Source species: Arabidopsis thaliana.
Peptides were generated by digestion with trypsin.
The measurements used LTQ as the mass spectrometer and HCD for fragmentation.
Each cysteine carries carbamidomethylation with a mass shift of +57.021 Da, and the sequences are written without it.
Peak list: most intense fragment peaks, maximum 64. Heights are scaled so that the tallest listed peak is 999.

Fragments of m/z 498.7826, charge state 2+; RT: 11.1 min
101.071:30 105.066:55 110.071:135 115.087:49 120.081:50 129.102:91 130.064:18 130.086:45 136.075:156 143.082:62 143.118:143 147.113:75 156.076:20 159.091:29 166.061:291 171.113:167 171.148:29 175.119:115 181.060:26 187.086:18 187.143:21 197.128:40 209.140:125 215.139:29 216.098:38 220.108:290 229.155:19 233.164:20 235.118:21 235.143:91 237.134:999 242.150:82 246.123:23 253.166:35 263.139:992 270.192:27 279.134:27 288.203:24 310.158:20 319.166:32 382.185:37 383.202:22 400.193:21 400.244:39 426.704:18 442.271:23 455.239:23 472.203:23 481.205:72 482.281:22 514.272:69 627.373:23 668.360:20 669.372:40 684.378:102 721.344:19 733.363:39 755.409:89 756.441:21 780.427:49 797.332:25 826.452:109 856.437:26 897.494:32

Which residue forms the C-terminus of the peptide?
Arginine, symbol R.

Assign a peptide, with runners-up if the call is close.
VAAAGINPQR (99%)

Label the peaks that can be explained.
{"b2": 171.113, "a2": 143.118, "y1": 175.119, "y8": 826.452, "y6": 684.378, "y7": 755.409, "b3": 242.150, "y4": 514.272, "y9": 897.494, "imm. Q": 101.071, "y3-17": 383.202}

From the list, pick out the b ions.
b2 and b3.

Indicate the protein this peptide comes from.
NAD-dependent malic enzyme 1, mitochondrial (NAD-ME1, Q9SIU0), residues 219 to 228 (other genes whose proteins hold it: 4).

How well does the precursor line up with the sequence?
By calculation the m/z is 498.7829, which means an error of -0.6 ppm.